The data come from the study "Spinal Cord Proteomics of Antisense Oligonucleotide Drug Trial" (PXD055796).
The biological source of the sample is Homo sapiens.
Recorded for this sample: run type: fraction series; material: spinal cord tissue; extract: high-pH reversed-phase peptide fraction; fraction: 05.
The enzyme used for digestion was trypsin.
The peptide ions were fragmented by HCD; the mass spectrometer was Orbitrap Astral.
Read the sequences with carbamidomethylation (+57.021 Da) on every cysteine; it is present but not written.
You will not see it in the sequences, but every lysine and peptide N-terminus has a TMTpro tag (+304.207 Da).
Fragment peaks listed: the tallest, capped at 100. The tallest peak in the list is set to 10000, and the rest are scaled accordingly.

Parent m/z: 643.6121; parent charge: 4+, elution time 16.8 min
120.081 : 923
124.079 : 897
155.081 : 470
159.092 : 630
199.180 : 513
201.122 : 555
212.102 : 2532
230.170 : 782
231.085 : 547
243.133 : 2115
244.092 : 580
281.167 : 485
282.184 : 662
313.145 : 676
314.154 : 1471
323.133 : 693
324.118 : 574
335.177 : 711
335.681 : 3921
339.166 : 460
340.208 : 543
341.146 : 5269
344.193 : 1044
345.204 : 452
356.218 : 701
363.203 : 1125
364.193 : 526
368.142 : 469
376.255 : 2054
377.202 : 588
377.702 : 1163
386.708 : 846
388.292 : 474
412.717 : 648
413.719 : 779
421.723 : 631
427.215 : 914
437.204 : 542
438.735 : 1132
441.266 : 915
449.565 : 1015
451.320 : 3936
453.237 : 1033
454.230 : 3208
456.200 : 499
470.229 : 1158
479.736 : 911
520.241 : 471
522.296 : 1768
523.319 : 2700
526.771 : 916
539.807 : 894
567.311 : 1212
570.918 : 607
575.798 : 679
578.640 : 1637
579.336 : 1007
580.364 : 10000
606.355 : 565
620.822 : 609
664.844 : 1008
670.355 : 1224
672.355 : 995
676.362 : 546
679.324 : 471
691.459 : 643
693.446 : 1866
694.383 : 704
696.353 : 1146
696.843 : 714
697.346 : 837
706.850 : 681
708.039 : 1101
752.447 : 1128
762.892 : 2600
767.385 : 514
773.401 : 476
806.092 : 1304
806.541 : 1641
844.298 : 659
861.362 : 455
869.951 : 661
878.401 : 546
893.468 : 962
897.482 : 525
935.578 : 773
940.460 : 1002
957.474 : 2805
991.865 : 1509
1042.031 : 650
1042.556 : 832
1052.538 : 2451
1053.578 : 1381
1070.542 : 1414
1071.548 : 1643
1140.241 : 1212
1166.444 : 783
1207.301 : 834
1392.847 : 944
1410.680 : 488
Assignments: y1 +K at 451.32, y2 +E at 580.36, y3 +L at 693.45, y4 +L at 806.54, y5 +E at 935.58, b1 +A at 376.26, b2 +F at 523.32, b3 +M[Oxidation] at 670.36, b6 +TAD at 957.47, b7 +L at 1070.54, b10 +PNE at 1410.68, b3-CH4SO at 606.36, b6-CH4SO at 893.47, b7-H2O at 1052.54, a7 at 1042.56, internal PNE-H2O at 323.13, internal PNE at 341.15, internal ELI at 356.22, internal LPNE at 454.23, internal PNELI at 567.31, internal PNELIE at 696.35, F immonium at 120.08, b7 M+1 at 1071.55
Sequences that fit: {"AFM[Oxidation]TADLPNELIELLEK": 0.99}
Modified residues: oxidation on M3 | Formula: C104[13C]14H193N21[15N]4O35S | Error: +1.2 ppm | Explained intensity: 41% | Bonds covered: 11 of 16 | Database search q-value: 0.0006 | Residues the ladder does not order: T4-D6, P8-E10